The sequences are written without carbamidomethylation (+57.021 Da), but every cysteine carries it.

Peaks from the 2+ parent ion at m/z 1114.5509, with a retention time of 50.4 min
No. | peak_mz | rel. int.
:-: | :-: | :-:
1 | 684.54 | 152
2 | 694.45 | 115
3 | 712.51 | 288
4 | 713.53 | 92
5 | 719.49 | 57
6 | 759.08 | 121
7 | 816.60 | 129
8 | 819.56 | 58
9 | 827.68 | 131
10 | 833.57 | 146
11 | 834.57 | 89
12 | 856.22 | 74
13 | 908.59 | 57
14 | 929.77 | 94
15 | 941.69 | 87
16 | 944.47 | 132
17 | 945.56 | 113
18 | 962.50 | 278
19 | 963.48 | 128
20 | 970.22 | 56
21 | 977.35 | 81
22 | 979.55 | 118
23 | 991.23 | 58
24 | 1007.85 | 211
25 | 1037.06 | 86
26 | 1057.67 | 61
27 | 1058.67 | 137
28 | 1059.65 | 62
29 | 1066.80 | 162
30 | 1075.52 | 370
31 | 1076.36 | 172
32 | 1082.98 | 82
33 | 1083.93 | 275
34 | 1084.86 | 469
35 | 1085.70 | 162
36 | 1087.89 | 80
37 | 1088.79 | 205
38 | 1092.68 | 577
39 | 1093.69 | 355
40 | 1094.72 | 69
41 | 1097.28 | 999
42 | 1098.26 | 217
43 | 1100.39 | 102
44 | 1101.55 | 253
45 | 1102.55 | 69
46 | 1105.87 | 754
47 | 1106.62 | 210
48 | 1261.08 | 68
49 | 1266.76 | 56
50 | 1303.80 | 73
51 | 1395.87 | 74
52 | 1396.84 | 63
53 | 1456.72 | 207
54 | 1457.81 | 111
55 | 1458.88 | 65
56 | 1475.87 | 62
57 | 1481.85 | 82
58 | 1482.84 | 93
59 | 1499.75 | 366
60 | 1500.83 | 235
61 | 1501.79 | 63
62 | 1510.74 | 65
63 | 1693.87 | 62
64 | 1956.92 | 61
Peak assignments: [(719.49, "y7"), (833.57, "y8 +N"), (962.50, "y9 +E"), (759.08, "y14(2+)"), (827.68, "y15(2+) +H"), (929.77, "y17(2+) +FG"), (1007.85, "y19(2+) +GV"), (712.51, "b7"), (908.59, "b9 +PV"), (1266.76, "b12 +SDR"), (1395.87, "b13 +E"), (816.60, "y8-NH3"), (944.47, "y9-H2O"), (1101.55, "y10-NH3"), (1303.80, "y12-NH3"), (1499.75, "y14-NH3"), (1693.87, "y16-NH3"), (694.45, "b7-H2O"), (1092.68, "b11-H2O"), (684.54, "a7"), (1481.85, "a14"), (1105.87, "precursor-H2O(2+)"), (713.53, "b7 13C"), (834.57, "y8 13C"), (963.48, "y9 13C"), (1093.69, "b11-H2O 13C"), (1102.55, "y10-NH3 13C"), (1396.84, "b13 13C"), (1500.83, "y14-NH3 13C")]
Best hit: LTGVFGHPVSDRENSMTAGPR
Chance of being right: 0.99
Also possible: -
Chemical formula: C94H150N30O31S; Theoretical neutral mass: 2227.0804 Da; Precursor error: +3.1 ppm; Share of listed intensity explained: 49%; Bond coverage: 8 of 20; Order taken from the database: L1-T2, G3-V4, F5-G6, P8-V9, S10-R12, S15-R21

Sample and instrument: Sample from Staphylococcus aureus subsp. aureus str. Newman. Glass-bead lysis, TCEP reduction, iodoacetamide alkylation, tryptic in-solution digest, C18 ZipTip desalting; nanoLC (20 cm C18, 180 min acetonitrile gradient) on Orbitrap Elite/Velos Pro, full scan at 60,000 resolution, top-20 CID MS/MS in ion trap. Recorded for this sample: strain: Newman; material: cells; medium: chemically defined medium without methionine; treatment: methionine addition after methionine deprivation; dose: 10 mM methionine; time: 60 min after methionine addition; method: Orbitrap Elite, label-free. The proteins were cleaved with trypsin. Ion dissociation was performed by CID. Fragments were measured at unit resolution, so match them within 0.5 m/z.